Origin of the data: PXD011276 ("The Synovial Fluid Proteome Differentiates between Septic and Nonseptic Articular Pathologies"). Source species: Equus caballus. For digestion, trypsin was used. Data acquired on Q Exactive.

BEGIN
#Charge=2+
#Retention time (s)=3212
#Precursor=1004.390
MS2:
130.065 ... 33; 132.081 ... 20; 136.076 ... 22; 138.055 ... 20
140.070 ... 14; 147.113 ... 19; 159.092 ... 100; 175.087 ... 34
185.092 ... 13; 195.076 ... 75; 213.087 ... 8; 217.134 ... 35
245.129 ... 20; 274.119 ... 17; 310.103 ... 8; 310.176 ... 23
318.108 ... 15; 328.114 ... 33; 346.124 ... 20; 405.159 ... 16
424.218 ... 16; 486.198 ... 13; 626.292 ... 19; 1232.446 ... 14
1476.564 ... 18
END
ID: ETDWPFC[Carbamidomethyl]SDEDW[Oxidation]NYK (90%)
Chemical formula: C89H114N20O32S
Calculated mass: 2006.7629 Da
Intensity explained: 60%
Backbone bonds with an ion: 7 of 14
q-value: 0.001
Protein: Fibrinogen alpha chain (FGA, A0A3Q2HTG2)
Protein positions: 46-60
Species: Equus caballus
Interpreted peaks:
147.113 → y(1)
310.176 → y(2)
424.218 → y(3)
626.292 → y(4)
1232.446 → y(9)
1476.564 → y(11)
346.124 → b(3)
213.087 → b(2)-H2O
328.114 → b(3)-H2O
217.134 → internal PF-CO
245.129 → internal PF
318.108 → internal DW[Oxidation]
405.159 → internal PFC[Carbamidomethyl]
136.076 → immonium Y
159.092 → immonium W